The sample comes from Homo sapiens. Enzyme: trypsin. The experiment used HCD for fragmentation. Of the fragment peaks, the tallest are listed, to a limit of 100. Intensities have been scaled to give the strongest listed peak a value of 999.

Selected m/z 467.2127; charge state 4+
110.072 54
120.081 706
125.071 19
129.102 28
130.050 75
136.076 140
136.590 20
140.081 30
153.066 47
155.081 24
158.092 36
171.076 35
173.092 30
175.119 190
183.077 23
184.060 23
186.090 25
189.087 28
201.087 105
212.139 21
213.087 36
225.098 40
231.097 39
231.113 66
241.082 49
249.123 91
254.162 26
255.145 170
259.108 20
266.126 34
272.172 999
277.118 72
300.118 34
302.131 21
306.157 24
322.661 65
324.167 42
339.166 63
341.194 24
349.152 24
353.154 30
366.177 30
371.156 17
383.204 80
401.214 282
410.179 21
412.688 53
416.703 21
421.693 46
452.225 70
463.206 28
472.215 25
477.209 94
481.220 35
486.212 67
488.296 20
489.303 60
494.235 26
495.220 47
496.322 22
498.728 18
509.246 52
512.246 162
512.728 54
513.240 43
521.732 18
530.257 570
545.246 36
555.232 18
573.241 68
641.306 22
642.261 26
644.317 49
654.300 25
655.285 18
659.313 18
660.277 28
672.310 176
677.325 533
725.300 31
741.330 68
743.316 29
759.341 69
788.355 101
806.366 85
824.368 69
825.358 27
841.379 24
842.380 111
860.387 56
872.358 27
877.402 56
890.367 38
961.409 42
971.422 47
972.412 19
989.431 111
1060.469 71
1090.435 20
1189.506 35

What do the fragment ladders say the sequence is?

The 4+ precursor ion, m/z 467.2127, has neutral mass 1864.822 Da.

From a start of water plus a proton (19.018), the y ions read from the C-terminal end:
y1 175.119: +156.101 = R
y2 272.172: +97.053 = P
y3 401.214: +129.042 = E
y4 530.257: +129.043 = E
y5 677.325: +147.068 = F
y6 806.366: +129.041 = E
y7 877.402: +71.036 = A
How far from the last y ion to MH+? 988.43 = an open gap

From a start of one proton (1.007), the b ions read from the N-terminal end:
b 324.167: +323.160 = an open gap
b 452.225: +128.058 = Q
b 509.246: +57.021 = G
b 672.310: +163.064 = Y
b 759.341: +87.031 = S
b 860.387: +101.046 = T
b 989.431: +129.044 = E
b 1060.469: +71.038 = A
b 1189.506: +129.037 = E

Together the steps give [323.160 Da]QGYSTEAEFEEPR, with each open stretch written as its mass.

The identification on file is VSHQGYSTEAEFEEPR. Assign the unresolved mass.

VSH accounts for the 323.160 gap (calc. 323.159).
Peptide mass: 1864.823 Da (calculated).

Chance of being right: 0.99
Assignments:
175.119,y1
272.172,y2
136.590,y2^2
401.214,y3
530.257,y4
677.325,y5
339.166,y5^2
806.366,y6
877.402,y7
324.167,b3
452.225,b4
509.246,b5
672.310,b6
759.341,b7
860.387,b8
989.431,b9
495.220,b9^2
1060.469,b10
1189.506,b11
158.092,y1-NH3
254.162,y2-H2O
255.145,y2-NH3
383.204,y3-H2O
512.246,y4-H2O
659.313,y5-H2O
788.355,y6-H2O
545.246,y9-H2O^2
306.157,b3-H2O
654.300,b6-H2O
655.285,b6-NH3
741.330,b7-H2O
842.380,b8-H2O
421.693,b8-H2O^2
971.422,b9-H2O
972.412,b9-NH3
486.212,b9-H2O^2
521.732,b10-H2O^2
660.277,b12-NH3^2
644.317,a6
171.076,int(ST-H2O)
173.092,int(EA-CO)
183.077,int(EA-H2O)
189.087,int(ST)
201.087,int(EA)
213.087,int(TE-H2O)
225.098,int(SH)
231.097,int(TE)
249.123,int(EF-CO)
259.108,int(EF-H2O)
266.126,int(HQ)
277.118,int(EF)
349.152,int(QGY)
353.154,int(SHQ)
410.179,int(SHQG)
110.072,immonium H
120.081,immonium F
136.076,immonium Y